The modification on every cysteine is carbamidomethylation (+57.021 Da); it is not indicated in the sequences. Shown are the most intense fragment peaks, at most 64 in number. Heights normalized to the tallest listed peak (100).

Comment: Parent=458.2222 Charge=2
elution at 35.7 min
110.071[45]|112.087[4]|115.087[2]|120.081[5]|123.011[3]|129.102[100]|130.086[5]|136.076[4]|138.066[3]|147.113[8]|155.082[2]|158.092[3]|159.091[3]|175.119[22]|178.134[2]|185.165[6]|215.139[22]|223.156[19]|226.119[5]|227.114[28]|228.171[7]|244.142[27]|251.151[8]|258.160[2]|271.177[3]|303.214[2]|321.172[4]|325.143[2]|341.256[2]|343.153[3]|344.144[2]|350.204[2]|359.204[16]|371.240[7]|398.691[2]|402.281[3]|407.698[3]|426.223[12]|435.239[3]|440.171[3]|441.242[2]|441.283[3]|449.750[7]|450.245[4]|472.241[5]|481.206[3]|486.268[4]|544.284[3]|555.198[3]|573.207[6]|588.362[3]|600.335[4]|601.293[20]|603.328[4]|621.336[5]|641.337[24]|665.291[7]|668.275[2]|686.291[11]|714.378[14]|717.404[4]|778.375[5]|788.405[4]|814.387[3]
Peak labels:
175.119: y_1 +R
435.239: y_3 +IM[Oxidation]
665.291: y_5 +DD
778.375: y_6 +I
251.151: b_2 +HI
481.206: b_4 +DD
158.092: y_1-NH3
371.240: y_3-CH4SO
486.268: y_4-CH4SO
601.293: y_5-CH4SO
714.378: y_6-CH4SO
223.156: a_2
426.223: prec-CH4SO 2+
344.144: IDD internal
110.071: H immonium
112.087: R-NH3 immonium
Peptide candidates:
1. HIDDIM[Oxidation]R [confident]
Calculated monoisotopic mass: 914.4280 Da; Mass error: +2.0 ppm; Explained intensity: 32%; Neutral mass: 914.430 Da; Residues the ladder does not order: I5-M6

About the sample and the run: The proteins were cleaved with trypsin. Instrument: Orbitrap Exploris 480, HCD.